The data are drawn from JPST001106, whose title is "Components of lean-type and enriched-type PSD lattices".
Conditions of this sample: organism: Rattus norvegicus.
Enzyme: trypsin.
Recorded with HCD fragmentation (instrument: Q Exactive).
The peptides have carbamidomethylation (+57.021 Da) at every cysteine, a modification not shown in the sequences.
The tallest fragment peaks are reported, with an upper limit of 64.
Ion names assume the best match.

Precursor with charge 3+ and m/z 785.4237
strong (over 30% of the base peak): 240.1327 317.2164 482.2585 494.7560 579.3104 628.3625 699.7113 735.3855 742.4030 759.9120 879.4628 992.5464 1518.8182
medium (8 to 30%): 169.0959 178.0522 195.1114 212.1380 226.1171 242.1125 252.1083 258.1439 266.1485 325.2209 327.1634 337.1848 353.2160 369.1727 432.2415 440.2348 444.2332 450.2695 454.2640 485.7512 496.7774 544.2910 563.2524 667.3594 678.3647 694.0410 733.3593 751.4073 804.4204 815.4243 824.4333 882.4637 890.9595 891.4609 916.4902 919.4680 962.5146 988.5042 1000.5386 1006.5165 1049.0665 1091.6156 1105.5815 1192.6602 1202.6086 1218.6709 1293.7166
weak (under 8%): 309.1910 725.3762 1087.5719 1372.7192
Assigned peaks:
317.2164  y3 +GIK
432.2415  y4 +D
628.3625  y6 +PV
742.4030  y7 +N
879.4628  y8 +H
440.2348  y8^2
992.5464  y9 +I
496.7774  y9^2
1091.6156  y10 +V
1192.6602  y11 +T
1293.7166  y12 +T
1518.8182  y14 +PQ
759.9120  y14^2
824.4333  y15^2 +E
916.4902  y17^2 +AL
1000.5386  y19^2 +PA
1049.0665  y20^2 +P
699.7113  y20^3
258.1439  b3 +GSL
725.3762  y7-NH3
815.4243  y15-H2O^2
240.1327  b3-H2O
337.1848  b4-H2O
169.0959  internal-PA
195.1114  internal-PP
226.1171  internal-PQ
252.1083  internal-HN
266.1485  internal-PPA
327.1634  internal-PQT
353.2160  internal-PAAL
369.1727  internal-PVDG
450.2695  internal-PPAAL
482.2585  internal-PAALE
579.3104  internal-PPAALE
Best match: GSLPPAALEPQTTVIHNPVDGIK (prob. 0.99)
Chemical formula: C105H172N28O33 | Precursor mass error: -6.3 ppm | Explained intensity: 71% | Bonds covered: 14 of 22 | Residues the ladder does not order: G1-L3, P5-A6, A7-L8, P10-Q11, P18-V19, G21-K23